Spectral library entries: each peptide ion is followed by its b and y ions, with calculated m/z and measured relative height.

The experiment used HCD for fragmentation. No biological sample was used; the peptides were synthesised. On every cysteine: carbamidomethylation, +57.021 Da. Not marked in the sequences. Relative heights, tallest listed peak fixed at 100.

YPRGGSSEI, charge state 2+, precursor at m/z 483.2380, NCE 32
132.102(51) y1
261.145(2) y2
309.653(1) b6 2+
353.169(1) b7 2+
417.224(4) b3
417.691(4) b8 2+
531.267(5) b5
618.299(14) b6
705.331(48) b7
802.405(19) y8
834.374(100) b8

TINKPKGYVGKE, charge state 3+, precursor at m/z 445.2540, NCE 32
148.060(43) y1
215.139(41) b2
276.155(23) y2
329.182(5) b3
333.177(41) y3
390.716(4) y7 2+
432.245(22) y4
439.243(34) y8 2+
457.277(1) b4
503.290(23) y9 2+
560.311(100) y10 2+
593.851(2) b11 2+
595.309(5) y5
616.854(20) y11 2+
652.330(20) y6
780.425(7) y7
877.478(90) y8
902.509(1) b8
1001.578(2) b9
1005.573(2) y9

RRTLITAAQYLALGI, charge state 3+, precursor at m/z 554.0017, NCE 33
132.102(12) y1
189.123(20) y2
302.207(5) y3
442.277(3) b8 2+
506.307(36) b9 2+
587.838(62) b10 2+
644.380(53) b11 2+
679.899(100) b12 2+
736.441(20) b13 2+
764.952(21) b14 2+
1011.606(1) b9